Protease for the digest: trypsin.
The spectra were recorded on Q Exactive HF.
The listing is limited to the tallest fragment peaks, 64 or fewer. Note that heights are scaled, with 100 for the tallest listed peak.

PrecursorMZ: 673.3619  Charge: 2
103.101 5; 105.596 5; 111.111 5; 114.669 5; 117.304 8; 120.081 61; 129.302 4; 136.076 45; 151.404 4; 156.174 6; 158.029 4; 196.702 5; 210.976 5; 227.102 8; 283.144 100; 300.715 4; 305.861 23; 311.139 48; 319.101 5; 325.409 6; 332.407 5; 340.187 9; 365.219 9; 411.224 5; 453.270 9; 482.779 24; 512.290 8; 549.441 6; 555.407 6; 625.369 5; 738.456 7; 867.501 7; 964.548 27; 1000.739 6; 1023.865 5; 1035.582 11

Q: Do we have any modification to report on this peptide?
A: Negative.

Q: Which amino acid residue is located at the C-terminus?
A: Lysine, K.

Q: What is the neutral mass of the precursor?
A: With 1.00728 as the proton mass, (m/z − 1.00728) × 2 = 1344.709 Da.

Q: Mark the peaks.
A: a2 (283.144), imm. F (120.081), b2 (311.139), imm. Y (136.076), y8 (964.548), y8^2 (482.779), y9 (1035.582), y3 (365.219), internal-PEL (340.187), internal-PELL (453.270), internal-PE (227.102), y4 (512.290), y6 (738.456), y7 (867.501), y5 (625.369), internal-APEL (411.224)

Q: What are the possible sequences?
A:
1. FYAPELLFFAK 99%

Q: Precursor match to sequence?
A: The calculated m/z is 673.3632, so the error is -1.9 ppm.

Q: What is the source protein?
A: Albumin (ALB, P02768), residues 173 to 183.